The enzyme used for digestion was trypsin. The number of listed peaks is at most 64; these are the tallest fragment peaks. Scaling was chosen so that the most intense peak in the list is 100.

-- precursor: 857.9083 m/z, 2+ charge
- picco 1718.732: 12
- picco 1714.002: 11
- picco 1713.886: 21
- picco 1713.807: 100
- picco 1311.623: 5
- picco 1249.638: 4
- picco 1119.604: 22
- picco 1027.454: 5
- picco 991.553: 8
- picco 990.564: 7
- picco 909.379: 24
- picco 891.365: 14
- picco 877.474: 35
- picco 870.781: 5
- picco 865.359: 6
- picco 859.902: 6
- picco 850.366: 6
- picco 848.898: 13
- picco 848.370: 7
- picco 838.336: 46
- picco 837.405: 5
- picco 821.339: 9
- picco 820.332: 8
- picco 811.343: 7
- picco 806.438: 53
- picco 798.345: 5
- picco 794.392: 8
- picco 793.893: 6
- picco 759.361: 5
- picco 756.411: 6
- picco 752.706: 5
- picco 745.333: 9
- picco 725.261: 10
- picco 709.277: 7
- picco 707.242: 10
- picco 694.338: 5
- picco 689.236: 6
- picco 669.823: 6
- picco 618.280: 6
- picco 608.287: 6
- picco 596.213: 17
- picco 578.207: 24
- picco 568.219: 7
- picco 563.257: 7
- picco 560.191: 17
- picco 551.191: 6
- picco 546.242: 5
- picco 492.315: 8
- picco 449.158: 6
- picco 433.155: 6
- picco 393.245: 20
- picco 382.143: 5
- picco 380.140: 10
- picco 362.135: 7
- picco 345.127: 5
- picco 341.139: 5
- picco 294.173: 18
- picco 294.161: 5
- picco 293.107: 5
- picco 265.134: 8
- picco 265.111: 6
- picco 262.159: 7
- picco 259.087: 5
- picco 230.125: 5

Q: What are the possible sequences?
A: EYSSEELAGQEVVFK 99%

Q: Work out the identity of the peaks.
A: y3+ +VFK at 393.245, y4+ +V at 492.315, y7+ +GQE at 806.438, y8+ +A at 877.474, y9+ +L at 990.564, y10+ +E at 1119.604, b2+ +EY at 293.107, b3+ +S at 380.140, b5+ +SE at 596.213, b6+ +E at 725.261, b7+ +L at 838.336, b8+ +A at 909.379, b3-H2O+ at 362.135, b4-H2O+ at 449.158, b5-H2O+ at 578.207, b6-H2O+ at 707.242, b7-H2O+ at 820.332, b8-H2O+ at 891.365, a5+ at 568.219, precursor-H2O++ at 848.898, int. SSEE at 433.155

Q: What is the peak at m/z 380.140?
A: The peak at m/z 380.140 is b3+: the first 3 residues (EYS), charge 1+.

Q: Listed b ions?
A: b2, b3, b5, b6, b7 and b8.

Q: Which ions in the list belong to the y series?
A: y3, y4, y7, y8, y9 and y10.